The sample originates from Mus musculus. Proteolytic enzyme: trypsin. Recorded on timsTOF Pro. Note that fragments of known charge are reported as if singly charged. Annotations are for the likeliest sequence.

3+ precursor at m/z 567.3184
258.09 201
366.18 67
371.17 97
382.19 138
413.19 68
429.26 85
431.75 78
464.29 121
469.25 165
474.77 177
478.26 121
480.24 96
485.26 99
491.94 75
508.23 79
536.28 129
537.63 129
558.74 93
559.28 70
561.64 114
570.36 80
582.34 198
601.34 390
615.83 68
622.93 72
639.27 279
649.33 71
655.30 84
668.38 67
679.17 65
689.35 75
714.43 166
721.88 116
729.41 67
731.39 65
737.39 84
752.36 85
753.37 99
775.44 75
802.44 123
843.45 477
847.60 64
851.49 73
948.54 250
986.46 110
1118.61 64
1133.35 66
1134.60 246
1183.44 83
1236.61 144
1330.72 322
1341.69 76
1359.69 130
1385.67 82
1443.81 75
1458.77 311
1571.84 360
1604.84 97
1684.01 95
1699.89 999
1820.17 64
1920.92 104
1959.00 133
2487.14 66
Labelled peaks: y6 (843.45); y12 (1571.84); y11 (1458.77); y4 (582.34); y3 (469.25); y10 (1359.69); precursor-17(3+) (561.64); b7(2+) (429.26); y10-18 (1341.69); y9(2+) (615.83); y5 (729.41); int(VEH) (366.18); b9 (1118.61)
Proposed peptide: KLVEHLHNFIFFR
Confidence in the match: firm
Error: -1.4 ppm
Bonds covered: 8 of 12
Protein: ATP-binding cassette sub-family D member 3 (Abcd3, P55096)
Neutral mass: 1698.933 Da